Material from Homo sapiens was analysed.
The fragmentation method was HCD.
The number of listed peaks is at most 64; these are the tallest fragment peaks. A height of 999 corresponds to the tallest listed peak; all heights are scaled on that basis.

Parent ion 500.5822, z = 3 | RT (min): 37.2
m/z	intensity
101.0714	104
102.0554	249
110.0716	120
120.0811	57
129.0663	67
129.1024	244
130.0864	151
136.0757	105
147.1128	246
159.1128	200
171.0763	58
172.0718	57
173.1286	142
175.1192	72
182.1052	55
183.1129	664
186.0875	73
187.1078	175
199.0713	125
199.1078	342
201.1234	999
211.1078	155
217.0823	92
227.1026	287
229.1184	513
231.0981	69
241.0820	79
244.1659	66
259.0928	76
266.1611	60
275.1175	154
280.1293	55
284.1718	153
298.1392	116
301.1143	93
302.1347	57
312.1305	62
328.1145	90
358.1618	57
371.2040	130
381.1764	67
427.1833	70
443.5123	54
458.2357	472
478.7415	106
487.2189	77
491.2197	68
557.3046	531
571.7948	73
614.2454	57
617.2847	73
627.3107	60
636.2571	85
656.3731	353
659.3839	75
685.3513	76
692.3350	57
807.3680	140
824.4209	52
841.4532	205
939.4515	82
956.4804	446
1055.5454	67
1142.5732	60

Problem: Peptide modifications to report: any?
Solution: No, none.

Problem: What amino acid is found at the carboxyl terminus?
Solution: That is lysine (K).

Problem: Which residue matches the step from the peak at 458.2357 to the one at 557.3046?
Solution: Gap of 99.0689 observed, consistent with residue mass 99.0684 for valine (V).

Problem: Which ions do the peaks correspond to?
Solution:
| m/z | ion |
|---|---|
| 147.11 | y1 |
| 284.17 | y2 |
| 371.20 | y3 |
| 458.24 | y4 |
| 557.30 | y5 |
| 656.37 | y6 |
| 841.45 | y8 |
| 956.48 | y9 |
| 478.74 | y9++ |
| 1055.55 | y10 |
| 1142.57 | y11 |
| 571.79 | y11++ |
| 229.12 | b2 |
| 358.16 | b3 |
| 129.10 | y1-H2O |
| 130.09 | y1-NH3 |
| 266.16 | y2-H2O |
| 824.42 | y8-NH3 |
| 939.45 | y9-NH3 |
| 627.31 | y12-H2O++ |
| 211.11 | b2-H2O |
| 427.18 | b4-H2O |
| 201.12 | a2 |
| 159.11 | int. SV-CO |
| 186.09 | int. GQ |
| 187.11 | int. SV |
| 199.07 | int. ES-H2O |
| 217.08 | int. ES |
| 231.10 | int. EE-CO |
| 241.08 | int. EE-H2O |
| 259.09 | int. EE |
| 301.11 | int. DGQ |
| 302.13 | int. SVD |
| 312.13 | int. SSH |
| 101.07 | Imm-Q |
| 102.06 | Imm-E |
| 110.07 | Imm-H |

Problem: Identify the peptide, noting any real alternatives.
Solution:
#1 VEESVDGQVVSSHK (prob. 99%)

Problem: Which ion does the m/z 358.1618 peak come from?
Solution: m/z 358.1618, ion b3, the first 3 residues (VEE), charge 1+.

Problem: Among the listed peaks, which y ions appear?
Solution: y1, y2, y3, y4, y5, y6, y8, y9, y10 and y11.

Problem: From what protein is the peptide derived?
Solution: Keratin, type I cytoskeletal 15 (KRT15, P19012), residues 440 to 453.